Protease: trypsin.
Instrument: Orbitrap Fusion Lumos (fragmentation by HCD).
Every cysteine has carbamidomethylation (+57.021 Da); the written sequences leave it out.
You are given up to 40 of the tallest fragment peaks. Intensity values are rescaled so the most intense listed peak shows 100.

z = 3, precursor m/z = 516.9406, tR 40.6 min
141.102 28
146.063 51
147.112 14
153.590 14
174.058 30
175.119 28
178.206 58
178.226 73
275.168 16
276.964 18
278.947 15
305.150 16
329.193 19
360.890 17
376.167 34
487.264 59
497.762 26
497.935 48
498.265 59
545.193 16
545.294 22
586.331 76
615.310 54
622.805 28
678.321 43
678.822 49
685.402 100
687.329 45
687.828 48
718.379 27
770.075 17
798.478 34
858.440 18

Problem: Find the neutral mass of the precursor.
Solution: 1547.800 Da, i.e. (m/z − 1.00728) × 3.

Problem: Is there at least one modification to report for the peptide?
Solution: Yes, as follows: a diglycine remnant of ubiquitin on K1.

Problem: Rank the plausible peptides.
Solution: K[+114.0429]NCPHIVVGTPGR
Est. probability: 0.99

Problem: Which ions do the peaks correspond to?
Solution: y1 175.119, y3 329.193, b5++ 376.167, y5 487.264, y6 586.331, y7 685.402, y8 798.478

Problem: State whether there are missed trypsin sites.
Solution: No missed sites.

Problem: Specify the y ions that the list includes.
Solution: y1, y3, y5, y6, y7 and y8.

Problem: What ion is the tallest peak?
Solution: m/z 685.402 is labelled y7, which refers to the last 7 residues (VVGTPGR), charge 1+.

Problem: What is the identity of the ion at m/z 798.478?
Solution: The ion y8 gives the peak at m/z 798.478; it corresponds to the last 8 residues (IVVGTPGR), charge 1+.